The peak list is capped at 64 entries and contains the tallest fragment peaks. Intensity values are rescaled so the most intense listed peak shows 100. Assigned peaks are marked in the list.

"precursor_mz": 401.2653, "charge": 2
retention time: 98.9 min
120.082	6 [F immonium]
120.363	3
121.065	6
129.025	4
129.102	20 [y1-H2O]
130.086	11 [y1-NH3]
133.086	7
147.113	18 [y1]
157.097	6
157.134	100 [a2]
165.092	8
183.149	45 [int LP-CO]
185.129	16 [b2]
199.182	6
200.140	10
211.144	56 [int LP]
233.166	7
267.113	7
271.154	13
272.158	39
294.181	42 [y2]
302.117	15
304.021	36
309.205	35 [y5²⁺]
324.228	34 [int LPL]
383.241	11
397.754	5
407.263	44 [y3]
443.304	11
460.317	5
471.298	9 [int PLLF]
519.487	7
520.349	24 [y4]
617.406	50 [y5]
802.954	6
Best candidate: ALPLLFK
How sure: 0.99
Modifications: none; Molecular formula: C41H68N8O8; Precursor mass error: +0.0 ppm; Intensity explained: 71%; Cleavages seen: 5 of 6; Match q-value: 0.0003; Source protein: protein-glutamate O-methyltransferase (cheR, A0AAI8QHC2); Neutral mass: 800.516 Da

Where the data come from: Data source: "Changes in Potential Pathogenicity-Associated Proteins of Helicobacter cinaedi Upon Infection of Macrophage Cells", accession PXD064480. Sample: Helicobacter cinaedi CCUG 18818 = ATCC BAA-847. Experimental condition: strain: ATCC BAA-847. Protease used: trypsin. Note that the instrument was Q Exactive HF.